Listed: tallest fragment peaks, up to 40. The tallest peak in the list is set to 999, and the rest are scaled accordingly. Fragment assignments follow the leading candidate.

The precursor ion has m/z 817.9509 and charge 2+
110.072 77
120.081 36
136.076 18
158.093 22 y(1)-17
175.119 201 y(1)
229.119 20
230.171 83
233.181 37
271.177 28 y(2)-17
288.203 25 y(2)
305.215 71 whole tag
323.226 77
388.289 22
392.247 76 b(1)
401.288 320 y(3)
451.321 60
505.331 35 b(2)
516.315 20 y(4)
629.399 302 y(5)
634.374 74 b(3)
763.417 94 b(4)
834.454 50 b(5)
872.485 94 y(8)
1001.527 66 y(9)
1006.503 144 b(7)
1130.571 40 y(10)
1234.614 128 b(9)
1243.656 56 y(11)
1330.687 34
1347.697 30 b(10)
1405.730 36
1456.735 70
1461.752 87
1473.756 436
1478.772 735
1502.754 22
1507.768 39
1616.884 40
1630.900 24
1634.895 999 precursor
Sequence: (tmtpro)-SLEEAGDLDLLR [very strong, 99%]
Molecular formula: C64[13C]7H120N16[15N]2O25; Theoretical neutral mass: 1633.8848 Da; Bonds covered: 10 of 11; Protein match: Ribosome-releasing factor 2, mitochondrial (GFM2, A0A9F2KWJ2); Location: 253-264; Neutral mass: 1633.887 Da

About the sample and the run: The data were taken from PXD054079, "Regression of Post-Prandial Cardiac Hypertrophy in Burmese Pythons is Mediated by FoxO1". organism=Python bivittatus. Sample conditions: material: heart ventricle tissue; mixed: pooled feeding timepoints (TMT multiplex). Proteins were digested with trypsin. Acquisition was done on Q Exactive HF-X. Fragment m/z values are singly charged equivalents where a charge could be assigned, and as recorded otherwise.